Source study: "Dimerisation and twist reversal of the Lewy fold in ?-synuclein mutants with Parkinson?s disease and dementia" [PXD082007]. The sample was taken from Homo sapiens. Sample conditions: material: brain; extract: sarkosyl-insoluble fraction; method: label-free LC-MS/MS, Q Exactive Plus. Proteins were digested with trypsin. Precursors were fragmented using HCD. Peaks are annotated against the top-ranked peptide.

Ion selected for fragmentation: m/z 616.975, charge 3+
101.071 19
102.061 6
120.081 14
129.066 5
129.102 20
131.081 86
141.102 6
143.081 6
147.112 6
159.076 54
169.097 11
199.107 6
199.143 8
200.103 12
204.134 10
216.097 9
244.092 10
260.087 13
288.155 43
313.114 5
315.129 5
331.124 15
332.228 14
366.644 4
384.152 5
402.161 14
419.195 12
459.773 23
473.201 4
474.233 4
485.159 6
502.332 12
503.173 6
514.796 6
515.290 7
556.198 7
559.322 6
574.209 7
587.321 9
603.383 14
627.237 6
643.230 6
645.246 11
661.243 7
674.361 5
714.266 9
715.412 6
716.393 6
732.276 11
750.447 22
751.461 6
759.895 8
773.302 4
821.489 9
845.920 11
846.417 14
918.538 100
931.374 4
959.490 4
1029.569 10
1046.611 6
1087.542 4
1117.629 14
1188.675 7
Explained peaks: y(1) +K at 147.112, y(2) +G at 204.134, y(3) +K at 332.228, y(5) +GI at 502.332, y(6) +T at 603.383, y(7) +F at 750.447, y(8) +A at 821.489, y(9) +P at 918.538, y(9)++ at 459.773, y(10) +Q at 1046.611, y(11) +A at 1117.629, y(11)++ at 559.322, y(12) +A at 1188.675, y(15)++ +GDA at 716.393, y(16)++ +S at 759.895, y(18)++ +GD at 845.920, b(2) +SA at 159.076, b(3) +G at 216.097, b(4) +D at 331.124, b(8) at 661.243, b(9) +A at 732.276, b(11) +AQ at 931.374, y(1)-H2O at 129.102, y(10)-NH3 at 1029.569, y(10)-H2O++ at 514.796, y(10)-NH3++ at 515.290, b(4)-H2O at 313.114, b(8)-H2O at 643.230, b(9)-H2O at 714.266, a(2) at 131.081, internal-AG at 129.066, internal-PA-CO at 141.102, internal-AA at 143.081, internal-PA at 169.097, internal-AQ at 200.103, internal-AGD at 244.092, internal-GDS at 260.087, internal-GDAA at 315.129, internal-PAFTG at 474.233, internal-PAFTGI at 587.321, immonium Q at 101.071, immonium F at 120.081, y(18)++ 13C at 846.417
Peptide matches:
1) SAGDSGDAAAQPAFTGIKGK, 0.99
Modifications: none; Molecular formula: C78H125N23O29; Calculated mass: 1847.9014 Da; Cleavages seen: 15 of 19; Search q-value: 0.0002; Observed mass: 1847.903 Da; Specificity: one end was not made by the enzyme